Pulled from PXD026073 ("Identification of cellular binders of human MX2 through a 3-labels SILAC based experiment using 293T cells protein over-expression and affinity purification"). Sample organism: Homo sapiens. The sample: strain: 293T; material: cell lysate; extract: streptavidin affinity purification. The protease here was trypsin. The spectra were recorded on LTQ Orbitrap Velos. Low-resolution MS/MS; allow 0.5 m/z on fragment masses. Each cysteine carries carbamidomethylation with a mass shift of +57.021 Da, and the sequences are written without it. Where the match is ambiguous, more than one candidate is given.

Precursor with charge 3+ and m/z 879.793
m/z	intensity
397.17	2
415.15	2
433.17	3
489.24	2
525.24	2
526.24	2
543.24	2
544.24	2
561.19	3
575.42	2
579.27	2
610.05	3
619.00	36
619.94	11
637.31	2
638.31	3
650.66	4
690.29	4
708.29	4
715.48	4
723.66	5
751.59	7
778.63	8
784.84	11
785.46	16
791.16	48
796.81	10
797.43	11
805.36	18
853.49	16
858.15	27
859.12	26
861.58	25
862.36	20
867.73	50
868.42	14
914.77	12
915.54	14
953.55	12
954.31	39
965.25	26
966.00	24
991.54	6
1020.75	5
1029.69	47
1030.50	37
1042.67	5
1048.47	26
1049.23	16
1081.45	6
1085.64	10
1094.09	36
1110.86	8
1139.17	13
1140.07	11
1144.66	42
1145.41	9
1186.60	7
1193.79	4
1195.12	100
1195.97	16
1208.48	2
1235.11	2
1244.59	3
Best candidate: TFTTQETITNAETAK[Label:2H(4)]EWFLQAAK[Label:2H(4)]
Conf.: almost certain
PTMs: a SILAC label on K15 and a SILAC label on K23; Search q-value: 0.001; Source protein: Glucose-6-phosphate isomerase (GPI, P06744); Protein positions: 212-234; Precursor neutral mass: 2636.357 Da; Residues the ladder does not order: T1-F2, T7-A11, E12-E16, W17-K23
Assignments: 433.17 b4-H2O, 561.19 b5-H2O, 579.27 b5, 690.29 b6-H2O, 708.29 b6, 715.48 y12^2+, 797.43 y21^3+, 867.73 y7, 966.00 y17^2+, 1094.09 y19^2+, 1144.66 y20^2+, 1195.12 y21^2+, 1208.48 b11